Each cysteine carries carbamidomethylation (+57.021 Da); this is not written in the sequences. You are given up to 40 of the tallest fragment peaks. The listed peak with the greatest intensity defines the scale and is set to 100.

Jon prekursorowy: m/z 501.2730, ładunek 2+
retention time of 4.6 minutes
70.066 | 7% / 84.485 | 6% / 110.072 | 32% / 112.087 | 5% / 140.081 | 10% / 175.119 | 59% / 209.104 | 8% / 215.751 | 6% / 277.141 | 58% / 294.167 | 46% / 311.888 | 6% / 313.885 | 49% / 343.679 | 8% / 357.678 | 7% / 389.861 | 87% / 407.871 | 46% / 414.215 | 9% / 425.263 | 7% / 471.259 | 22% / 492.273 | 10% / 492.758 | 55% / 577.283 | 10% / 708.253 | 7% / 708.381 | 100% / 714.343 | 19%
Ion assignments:
70.066: imm P
110.072: imm H
112.087: imm R-NH3
175.119: y1
277.141: b2-NH3
294.167: b2
357.678: b6++
414.215: b7++
425.263: y3
492.273: precursor-H2O++
492.758: precursor-NH3++
577.283: b5
708.381: y6
714.343: b6
Call: HRPGEHIR
Posterior probability: 95%
Calculated monoisotopic mass: 1000.5315 Da
Error: -0.0 ppm
Explained intensity: 62%
Cleavages seen: 4 of 7

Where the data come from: The sample derives from Frankia alni ACN14a. Conditions of this sample: strain: ACN14a. Proteins were subjected to digestion with trypsin. Spectra from Q Exactive.